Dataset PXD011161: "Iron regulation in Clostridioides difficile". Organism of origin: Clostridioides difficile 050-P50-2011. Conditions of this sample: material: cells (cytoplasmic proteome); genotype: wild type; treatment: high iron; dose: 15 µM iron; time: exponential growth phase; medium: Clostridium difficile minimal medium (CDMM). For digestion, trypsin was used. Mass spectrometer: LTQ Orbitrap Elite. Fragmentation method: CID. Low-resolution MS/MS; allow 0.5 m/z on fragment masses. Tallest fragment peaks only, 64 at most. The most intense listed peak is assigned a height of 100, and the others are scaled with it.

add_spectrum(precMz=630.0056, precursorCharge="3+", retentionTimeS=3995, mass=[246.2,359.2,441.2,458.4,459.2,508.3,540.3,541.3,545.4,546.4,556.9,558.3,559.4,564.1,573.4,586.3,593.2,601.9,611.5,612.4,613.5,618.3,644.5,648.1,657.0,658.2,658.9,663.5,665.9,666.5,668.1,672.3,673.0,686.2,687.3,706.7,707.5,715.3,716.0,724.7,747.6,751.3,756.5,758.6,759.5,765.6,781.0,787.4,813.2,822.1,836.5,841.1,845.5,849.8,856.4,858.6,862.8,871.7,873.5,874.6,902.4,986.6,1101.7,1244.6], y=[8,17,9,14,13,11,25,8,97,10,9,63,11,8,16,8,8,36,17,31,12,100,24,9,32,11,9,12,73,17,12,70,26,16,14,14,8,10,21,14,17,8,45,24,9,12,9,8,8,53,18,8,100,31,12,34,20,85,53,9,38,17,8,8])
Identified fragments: {"246.2": "y2+ +VK", "359.2": "y3+ +L", "458.4": "y4+ +V", "545.4": "y5+ +S", "644.5": "y6+ +V", "758.6": "y7+ +N", "873.5": "y8+ +D", "986.6": "y9+ +L", "1101.7": "y10+ +D", "601.9": "y11++ +T", "665.9": "y12++ +Q", "715.3": "y13++ +V", "751.3": "y14++ +A", "858.6": "y16++ +SQ", "558.3": "b6+", "686.2": "b7+ +Q", "787.4": "b8+ +T", "902.4": "b9+ +D", "508.3": "b10++ +L", "1244.6": "b12+ +DN", "672.3": "b13++ +V", "716.0": "b14++ +S", "765.6": "b15++ +V", "822.1": "b16++ +L", "871.7": "b17++ +V", "441.2": "b5-H2O+", "540.3": "b6-H2O+", "556.9": "b11-H2O++", "663.5": "b13-H2O++", "756.5": "b15-H2O++", "546.4": "y5+ M+1", "559.4": "b6+ M+1", "759.5": "y7+ M+1", "874.6": "y8+ M+1"}
Best match: TASQAVQTDLDNVSVLVK
Match confidence: high, 99%
PTMs: none | Molecular formula: C80H138N22O30 | Theoretical neutral mass: 1886.9949 Da | Precursor mass error: +0.0 ppm | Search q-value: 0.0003 | Observed mass: 1886.995 Da | Order not fixed by the main ion series: T1-A2, S3-Q4